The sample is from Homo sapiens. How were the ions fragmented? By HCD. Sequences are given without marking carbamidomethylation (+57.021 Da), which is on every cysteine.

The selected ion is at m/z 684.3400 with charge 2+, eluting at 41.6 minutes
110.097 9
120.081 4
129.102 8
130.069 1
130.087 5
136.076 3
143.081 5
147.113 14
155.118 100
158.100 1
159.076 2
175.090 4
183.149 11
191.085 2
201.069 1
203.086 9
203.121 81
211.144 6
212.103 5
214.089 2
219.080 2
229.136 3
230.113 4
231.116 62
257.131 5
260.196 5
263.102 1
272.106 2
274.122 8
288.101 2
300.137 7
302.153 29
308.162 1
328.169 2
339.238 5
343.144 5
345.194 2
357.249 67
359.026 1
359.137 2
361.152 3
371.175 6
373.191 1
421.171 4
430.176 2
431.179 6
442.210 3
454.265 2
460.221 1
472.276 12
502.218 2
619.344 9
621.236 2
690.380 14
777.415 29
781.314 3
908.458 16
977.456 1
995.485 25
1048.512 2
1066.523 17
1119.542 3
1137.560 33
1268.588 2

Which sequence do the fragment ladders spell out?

At charge 2+, a precursor m/z of 684.3400 gives a neutral mass of 1366.665 Da.

y ions in order from the C-terminus, measured from water plus a proton (19.018):
y1 147.113: +128.095 = K
y2 260.196: +113.083 = L/I
y3 357.249: +97.053 = P
y4 472.276: +115.027 = D
y5 619.344: +147.068 = F
y6 690.380: +71.036 = A
y7 777.415: +87.035 = S
y8 908.458: +131.043 = M
y9 995.485: +87.027 = S
y10 1066.523: +71.038 = A
y11 1137.560: +71.037 = A
y12 1268.588: +131.028 = M
Gap from the last y ion to MH+: 99.08 = V

b ladder, starting at 1.007 for a proton, read from the N-terminus:
b2 231.116: +230.109 = possibly E + T, or M + V (order not shown)
b3 302.153: +71.037 = A
b4 373.191: +71.038 = A
b5 460.221: +87.030 = S

VMAASMSAFDPLK is the matched peptide, and its calculated mass is 1366.662 Da. The mass differences alone cannot distinguish L from I.

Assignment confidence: near certain, 99%
Peak identities: 120.081 (imm. F), 129.102 (y1-18), 130.087 (y1-17), 143.081 (int(AA)), 147.113 (y1), 159.076 (int(AS)), 175.090 (int(MA-28)), 183.149 (int(PL-28)), 191.085 (int(SM-28)), 201.069 (int(SM-18)), 203.086 (int(MA)), 203.121 (a2), 211.144 (int(PL)), 212.103 (int(AAS-18)), 219.080 (int(SM)), 230.113 (int(AAS)), 231.116 (b2), 260.196 (y2), 263.102 (int(FD)), 274.122 (int(MAA)), 302.153 (b3), 339.238 (y3-18), 345.194 (a4), 357.249 (y3), 361.152 (int(MAAS)), 373.191 (b4), 421.171 (int(SAFD)), 442.210 (b5-18), 454.265 (y4-18), 460.221 (b5), 472.276 (y4), 619.344 (y5), 690.380 (y6), 777.415 (y7), 908.458 (y8), 995.485 (y9), 1048.512 (y10-18), 1066.523 (y10), 1119.542 (y11-18), 1137.560 (y11), 1268.588 (y12)